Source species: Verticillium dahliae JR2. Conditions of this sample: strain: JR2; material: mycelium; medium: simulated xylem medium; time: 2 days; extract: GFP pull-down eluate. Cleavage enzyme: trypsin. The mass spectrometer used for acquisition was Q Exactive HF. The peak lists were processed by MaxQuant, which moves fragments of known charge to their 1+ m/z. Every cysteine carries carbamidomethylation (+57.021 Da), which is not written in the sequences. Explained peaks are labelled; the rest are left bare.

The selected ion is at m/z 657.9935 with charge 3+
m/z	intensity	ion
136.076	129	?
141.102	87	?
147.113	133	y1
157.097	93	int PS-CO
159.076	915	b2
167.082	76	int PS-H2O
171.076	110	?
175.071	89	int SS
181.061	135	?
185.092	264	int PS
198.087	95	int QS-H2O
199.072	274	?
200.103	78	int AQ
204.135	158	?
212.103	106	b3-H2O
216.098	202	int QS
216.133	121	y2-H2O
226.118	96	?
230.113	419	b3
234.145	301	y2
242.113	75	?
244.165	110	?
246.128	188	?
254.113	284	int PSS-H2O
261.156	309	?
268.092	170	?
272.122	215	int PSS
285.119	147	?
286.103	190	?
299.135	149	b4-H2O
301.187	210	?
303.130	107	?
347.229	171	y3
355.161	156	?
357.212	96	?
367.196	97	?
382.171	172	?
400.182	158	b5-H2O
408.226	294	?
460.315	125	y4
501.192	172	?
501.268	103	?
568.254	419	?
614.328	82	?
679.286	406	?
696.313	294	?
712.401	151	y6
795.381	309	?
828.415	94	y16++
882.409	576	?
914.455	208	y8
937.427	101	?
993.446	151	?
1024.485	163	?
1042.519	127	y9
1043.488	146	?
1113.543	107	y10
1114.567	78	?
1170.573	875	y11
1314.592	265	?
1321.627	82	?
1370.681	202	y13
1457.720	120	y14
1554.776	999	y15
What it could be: {"TGASTPSSIGAQSDHDILSK": "99%"}
Precursor error: +2.1 ppm
Intensity explained: 51%
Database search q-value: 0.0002
Species: Verticillium dahliae
Order not fixed by the main ion series: T1-G2, S8-I9, S13-D14, H15-D16